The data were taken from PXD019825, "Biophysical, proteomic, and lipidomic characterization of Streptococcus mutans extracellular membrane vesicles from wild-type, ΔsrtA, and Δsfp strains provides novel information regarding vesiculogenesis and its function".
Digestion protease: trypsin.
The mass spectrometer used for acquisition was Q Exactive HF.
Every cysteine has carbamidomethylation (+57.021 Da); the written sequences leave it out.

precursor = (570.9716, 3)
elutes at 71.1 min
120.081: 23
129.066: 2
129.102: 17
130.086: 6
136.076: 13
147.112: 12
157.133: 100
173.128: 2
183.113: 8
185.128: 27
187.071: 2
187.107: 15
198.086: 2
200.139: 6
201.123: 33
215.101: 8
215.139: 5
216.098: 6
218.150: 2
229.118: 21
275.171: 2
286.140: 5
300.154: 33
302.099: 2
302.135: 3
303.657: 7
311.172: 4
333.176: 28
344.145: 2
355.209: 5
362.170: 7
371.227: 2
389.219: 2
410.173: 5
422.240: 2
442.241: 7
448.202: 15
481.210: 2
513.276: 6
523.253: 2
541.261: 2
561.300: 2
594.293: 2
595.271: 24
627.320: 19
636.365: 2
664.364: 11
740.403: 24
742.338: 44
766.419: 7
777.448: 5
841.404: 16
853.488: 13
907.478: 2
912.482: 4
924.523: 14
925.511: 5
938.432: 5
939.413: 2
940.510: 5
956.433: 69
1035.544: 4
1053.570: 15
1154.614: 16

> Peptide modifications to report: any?
Nope.

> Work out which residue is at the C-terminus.
Lysine, symbol K.

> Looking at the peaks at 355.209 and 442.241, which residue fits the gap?
Taking the difference yields 87.032, in agreement with serine (S), residue mass 87.032.

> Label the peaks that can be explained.
y1 +K at 147.112, y2 +A at 218.150, y3 +H at 355.209, y4 +S at 442.241, y5 +A at 513.276, y6 +N at 627.320, y7 +L at 740.403, y8 +L at 853.488, y9 +A at 924.523, y10 +E at 1053.570, y11 +T at 1154.614, b2 +VE at 229.118, b3 +G at 286.140, y1-H2O at 129.102, y1-NH3 at 130.086, y2-H2O at 200.139, a2 at 201.123, GAS-H2O internal at 198.086, GAS internal at 216.098, TEA internal at 302.135

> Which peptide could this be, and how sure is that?
VEGASLTEALLNASHAK
Est. probability: 99%
Also possible: nothing close
Likely interfering peptide: AIDVFFDGEK, charge 2, m/z 570.78; its peaks: b2 at 185.128, b3 at 300.154, y3 at 333.176, y4 at 448.202, y5 at 595.271, y6 at 742.338, y7 at 841.404, y8 at 956.433